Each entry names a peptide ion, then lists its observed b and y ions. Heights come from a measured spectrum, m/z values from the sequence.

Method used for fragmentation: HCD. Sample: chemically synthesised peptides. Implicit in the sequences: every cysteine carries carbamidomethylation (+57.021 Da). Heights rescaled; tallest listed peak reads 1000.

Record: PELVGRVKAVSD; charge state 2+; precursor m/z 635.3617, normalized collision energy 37
	134.045 50 (y1)
	221.077 310 (y2)
	227.103 1000 (b2)
	320.145 30 (y3)
	326.692 20 (b6²⁺)
	340.187 390 (b3)
	439.255 40 (b4)
	440.274 110 (b8²⁺)
	465.772 10 (y9²⁺)
	475.793 270 (b9²⁺)
	519.277 30 (y5)
	522.314 40 (y10²⁺)
	525.327 110 (b10²⁺)
	568.843 30 (b11²⁺)
	586.835 40 (y11²⁺)
	618.346 10 (y6)
	652.378 70 (b6)
	751.446 30 (b7)
	774.447 20 (y7)
	831.468 240 (y8)
	879.541 150 (b8)
	930.537 290 (y9)
	950.578 140 (b9)
	1043.621 390 (y10)
	1049.647 50 (b10)
	1172.663 190 (y11)

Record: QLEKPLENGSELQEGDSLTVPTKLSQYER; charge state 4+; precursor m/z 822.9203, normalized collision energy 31
	175.119 70 (y1)
	242.150 150 (b2)
	298.145 20 (y4²⁺)
	304.162 10 (y2)
	371.193 60 (b3)
	462.251 30 (y7²⁺)
	467.225 20 (y3)
	499.287 10 (b4)
	512.775 20 (y8²⁺)
	561.301 260 (y9²⁺)
	610.835 40 (y10²⁺)
	613.307 50 (b11²⁺)
	661.359 80 (y11²⁺)
	669.849 20 (b12²⁺)
	682.315 170 (y5)
	717.901 30 (y12²⁺)
	761.417 130 (y13²⁺)
	795.400 170 (y6)
	818.931 80 (y14²⁺)
	847.441 270 (y15²⁺)
	911.963 340 (y16²⁺)
	923.495 50 (y7)
	952.510 20 (b8)
	975.992 180 (y17²⁺)
	984.481 20 (b18²⁺)
	1009.531 20 (b9)
	1016.510 10 (y27³⁺)
	1024.542 70 (y8)
	1032.534 90 (y18²⁺)
	1096.563 20 (b10)
	1097.055 30 (y19²⁺)
	1121.595 1000 (y9)
	1140.571 20 (y20²⁺)
	1169.082 20 (y21²⁺)
	1220.663 120 (y10)
	1225.606 60 (b11)
	1321.711 160 (y11)
	1338.690 20 (b12)
	1434.795 20 (y12)
	1521.827 20 (y13)

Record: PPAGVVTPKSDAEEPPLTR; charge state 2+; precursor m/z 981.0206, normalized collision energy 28
	175.119 60 (y1)
	422.240 290 (b5)
	521.308 360 (b6)
	583.356 1000 (y5)
	622.356 440 (b7)
	712.399 80 (y6)
	848.449 80 (y16²⁺)
	912.479 390 (y8)
	932.494 740 (y18²⁺)
	1049.563 270 (b11)
	1249.642 50 (b13)
	1339.685 570 (y12)
	1378.685 490 (b14)
	1440.733 270 (y13)
	1539.801 150 (y14)

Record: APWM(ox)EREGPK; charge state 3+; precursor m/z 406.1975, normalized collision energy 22
	169.097 111 (b2)
	431.708 83 (y7²⁺)
	487.213 56 (b8²⁺)
	524.748 1000 (y8²⁺)
	573.274 722 (y9²⁺)

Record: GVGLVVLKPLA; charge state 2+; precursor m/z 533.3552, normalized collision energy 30
	157.097 350 (b2)
	203.139 40 (y2)
	214.119 960 (b3)
	300.192 940 (y3)
	327.203 660 (b4)
	370.257 80 (y7²⁺)
	426.271 370 (b5)
	428.287 560 (y4)
	525.340 110 (b6)
	541.371 510 (y5)
	638.424 30 (b7)
	640.439 990 (y6)
	739.508 1000 (y7)
	909.613 340 (y9)

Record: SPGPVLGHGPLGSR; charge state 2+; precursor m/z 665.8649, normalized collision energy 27
	175.119 20 (y1)
	185.092 50 (b2)
	242.114 10 (b3)
	319.172 20 (y3)
	438.235 50 (b5)
	447.251 50 (y9²⁺)
	529.309 70 (y5)
	545.312 320 (y11²⁺)
	551.319 80 (b6)
	573.823 1000 (y12²⁺)
	586.331 200 (y6)
	608.340 20 (b7)
	622.349 300 (y13²⁺)
	723.390 130 (y7)
	745.399 60 (b8)
	780.411 400 (y8)
	802.421 10 (b9)
	893.495 210 (y9)
	992.564 20 (y10)
	1089.616 60 (y11)
	1146.638 160 (y12)

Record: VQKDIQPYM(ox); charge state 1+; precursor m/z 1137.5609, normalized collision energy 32
	166.053 170 (y1)
	228.134 430 (b2)
	329.117 470 (y2)
	426.169 1000 (y3)
	471.256 710 (b4)
	554.228 260 (y4)
	584.340 530 (b5)
	712.399 1000 (b6)
	910.434 170 (y7)
	972.515 110 (b8)

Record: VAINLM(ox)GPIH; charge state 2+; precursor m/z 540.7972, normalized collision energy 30
	156.077 300 (y1)
	171.113 660 (b2)
	269.161 20 (y2)
	284.197 120 (b3)
	342.181 60 (y6²⁺)
	366.214 90 (y3)
	398.240 150 (b4)
	399.202 140 (y7²⁺)
	423.235 540 (y4)
	455.744 300 (y8²⁺)
	491.263 30 (y9²⁺)
	511.324 40 (b5)
	570.270 590 (y5)
	658.359 30 (b6)
	683.354 500 (y6)
	715.381 180 (b7)
	797.397 1000 (y7)
	910.482 440 (y8)
	981.519 170 (y9)

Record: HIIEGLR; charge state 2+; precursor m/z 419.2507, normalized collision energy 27
	175.119 60 (y1)
	251.150 360 (b2)
	345.224 100 (y3)
	364.234 20 (b3)
	474.267 110 (y4)
	493.277 20 (b4)
	550.298 20 (b5)
	587.351 1000 (y5)
	663.382 10 (b6)
	700.435 410 (y6)

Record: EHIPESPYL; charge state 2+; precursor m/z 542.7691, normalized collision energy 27
	132.102 855 (y1)
	267.109 227 (b2)
	295.165 247 (y2)
	347.164 103 (b6²⁺)
	380.193 711 (b3)
	392.218 608 (y3)
	395.690 649 (b7²⁺)
	606.288 124 (b5)
	693.320 1000 (b6)
	705.345 103 (y6)
	790.373 134 (b7)
	953.436 928 (b8)

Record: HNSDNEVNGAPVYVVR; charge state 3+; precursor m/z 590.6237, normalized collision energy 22
	175.119 20 (y1)
	274.187 20 (y2)
	349.130 80 (b6²⁺)
	366.724 530 (y6²⁺)
	373.256 10 (y3)
	398.665 120 (b7²⁺)
	402.242 30 (y7²⁺)
	454.168 10 (b4)
	455.686 70 (b8²⁺)
	484.197 670 (b9²⁺)
	487.775 20 (y9²⁺)
	519.715 90 (b10²⁺)
	536.319 80 (y4)
	537.309 20 (y10²⁺)
	568.211 40 (b5)
	635.388 40 (y5)
	697.254 400 (b6)
	732.440 1000 (y6)
	796.322 180 (b7)
	803.477 30 (y7)
	860.499 110 (y8)
	910.365 20 (b8)
	967.386 110 (b9)
	974.542 230 (y9)
	1038.424 150 (b10)

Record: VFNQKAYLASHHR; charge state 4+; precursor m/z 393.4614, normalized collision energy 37
	156.593 50 (y2²⁺)
	175.119 980 (y1)
	225.122 180 (y3²⁺)
	247.144 60 (b2)
	268.638 120 (y4²⁺)
	304.157 130 (y5²⁺)
	312.178 570 (y2)
	360.699 110 (y6²⁺)
	442.230 130 (y7²⁺)
	449.237 360 (y3)
	477.749 80 (y8²⁺)
	491.257 30 (y12³⁺)
	536.269 640 (y4)
	541.796 80 (y9²⁺)
	607.306 1000 (y5)
	688.378 40 (b6)
	720.390 430 (y6)
	883.453 330 (y7)
	954.490 330 (y8)
	1082.585 30 (y9)

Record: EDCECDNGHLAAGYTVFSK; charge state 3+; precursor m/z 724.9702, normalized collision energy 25
	147.113 51 (y1)
	234.145 81 (y2)
	245.077 51 (b2)
	381.213 71 (y3)
	405.107 51 (b3)
	480.282 20 (y4)
	534.150 20 (b4)
	581.329 71 (y5)
	597.319 51 (y11²⁺)
	615.711 20 (b10²⁺)
	625.830 202 (y12²⁺)
	682.852 182 (y13²⁺)
	740.365 556 (y14²⁺)
	801.414 182 (y7)
	820.380 1000 (y15²⁺)
	872.451 212 (y8)
	884.902 515 (y16²⁺)
	943.488 162 (y9)
	964.917 323 (y17²⁺)
	1022.430 61 (y18²⁺)
	1056.572 81 (y10)

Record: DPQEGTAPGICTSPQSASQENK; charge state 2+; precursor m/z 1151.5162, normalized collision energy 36
	147.113 30 (y1)
	213.087 150 (b2)
	261.156 180 (y2)
	341.146 390 (b3)
	390.198 50 (y3)
	470.188 390 (b4)
	518.257 90 (y4)
	527.210 200 (b5)
	605.289 400 (y5)
	628.257 230 (b6)
	676.326 180 (y6)
	699.294 260 (b7)
	725.336 30 (y13²⁺)
	763.358 340 (y7)
	802.373 90 (y15²⁺)
	891.417 30 (y8)
	966.453 30 (b10)
	981.447 40 (y19²⁺)
	988.469 1000 (y9)
	1075.501 280 (y10)
	1176.549 200 (y11)
	1336.580 240 (y12)
	1506.685 50 (y14)
	1603.738 640 (y15)